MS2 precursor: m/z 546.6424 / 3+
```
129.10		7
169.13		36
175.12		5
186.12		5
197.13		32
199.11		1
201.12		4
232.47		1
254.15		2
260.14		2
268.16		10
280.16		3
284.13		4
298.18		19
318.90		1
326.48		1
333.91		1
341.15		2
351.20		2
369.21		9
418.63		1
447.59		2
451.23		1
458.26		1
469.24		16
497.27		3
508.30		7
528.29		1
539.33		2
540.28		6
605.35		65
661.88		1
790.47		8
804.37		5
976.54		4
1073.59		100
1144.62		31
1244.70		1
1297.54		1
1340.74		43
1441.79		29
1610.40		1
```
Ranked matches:
1. PVTPVAPGEGKPPVHR [99%]
Modifications: none
Calculated mass: 1636.9049 Da
Explained intensity: 92%
Bond coverage: 9 of 15
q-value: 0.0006
Order taken from the database: P1-V2, P4-V5, G8-E9, G10-K11, P13-H15
What each peak is: 169.13 = a2; 175.12 = y1; 186.12 = GK internal; 197.13 = b2; 199.11 = TP internal; 201.12 = VT internal; 268.16 = PVA internal; 280.16 = b3-H2O; 284.13 = PGE internal; 298.18 = b3; 341.15 = PGEG internal; 369.21 = TPVA internal; 447.59 = y13³⁺; 469.24 = PGEGK internal; 508.30 = y4; 528.29 = y10-H2O²⁺; 605.35 = y5; 661.88 = y13-H2O²⁺; 790.47 = y7; 976.54 = y9; 1073.59 = y10; 1144.62 = y11; 1340.74 = y13; 1441.79 = y14

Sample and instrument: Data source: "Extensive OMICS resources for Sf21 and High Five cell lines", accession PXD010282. Species in the dataset: Spodoptera frugiperda and Trichoplusia ni. The sample: strain: High Five; material: cells; extract: tryptic peptides, high pH reversed-phase prefractionated; method: MaxQuant Andromeda peak list, HCD FTMS. The digestion used trypsin. Fragments with a clear isotope pattern were recalculated as singly charged ions.